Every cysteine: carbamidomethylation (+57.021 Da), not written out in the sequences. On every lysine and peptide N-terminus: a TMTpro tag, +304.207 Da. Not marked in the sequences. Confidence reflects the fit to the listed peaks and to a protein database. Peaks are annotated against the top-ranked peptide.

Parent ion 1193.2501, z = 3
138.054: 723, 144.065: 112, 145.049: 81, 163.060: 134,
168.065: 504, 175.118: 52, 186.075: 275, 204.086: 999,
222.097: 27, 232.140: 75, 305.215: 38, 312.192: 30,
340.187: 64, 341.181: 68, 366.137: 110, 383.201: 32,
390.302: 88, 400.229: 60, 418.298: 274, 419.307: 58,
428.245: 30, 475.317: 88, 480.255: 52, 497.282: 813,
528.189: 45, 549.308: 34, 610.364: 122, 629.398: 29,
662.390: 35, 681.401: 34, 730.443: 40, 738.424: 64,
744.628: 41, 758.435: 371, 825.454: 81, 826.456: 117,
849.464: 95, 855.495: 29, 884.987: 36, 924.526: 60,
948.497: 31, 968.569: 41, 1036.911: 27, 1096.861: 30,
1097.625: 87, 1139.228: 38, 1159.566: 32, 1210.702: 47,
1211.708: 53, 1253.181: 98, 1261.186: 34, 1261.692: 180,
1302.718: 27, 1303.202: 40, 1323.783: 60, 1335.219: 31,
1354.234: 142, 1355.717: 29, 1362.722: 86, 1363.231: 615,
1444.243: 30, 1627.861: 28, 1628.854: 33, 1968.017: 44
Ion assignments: 175.118 y1, 232.140 y2, 400.229 y4, 497.282 y5, 610.364 y6, 681.401 y7, 738.424 y8, 825.454 y9, 924.526 y10, 418.298 b1, 475.317 b2, 629.398 b4, 758.435 b5, 855.495 b6, 968.569 b7, 1097.625 b8, 1210.702 b9, 1323.783 b10, 383.201 y4-NH3, 480.255 y5-NH3, 390.302 a1, 730.443 a5, 138.054 ox HexNAc fragment, 144.065 ox HexNAc fragment, 168.065 ox HexNAc-2H2O, 186.075 ox HexNAc-H2O, 204.086 ox HexNAc, 366.137 ox HexHexNAc, 528.189 ox Hex2HexNAc, 1261.186 Y0²⁺, 1362.722 Y1²⁺, 340.187 internal EPL, 305.215 whole tag, 826.456 y9 M+1, 1211.708 b9 M+1, 1261.692 Y0²⁺ M+1, 1363.231 Y1²⁺ M+1
Possible sequences:
#1 IGPGEPLELLCN[+1054.3700]VSGALPPAGR as its M+2 isotope, 90%
Formula: C145[13C]7H252N30[15N]2O63S
Theoretical neutral mass: 3574.7395 Da
Explained intensity: 83%
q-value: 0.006
Neutral mass: 3576.728 Da (M+2 peak)

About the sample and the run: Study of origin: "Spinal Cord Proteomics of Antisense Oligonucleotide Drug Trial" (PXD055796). Sample species: Homo sapiens. Digestion enzyme: trypsin. Spectra were recorded on Orbitrap Astral using HCD fragmentation.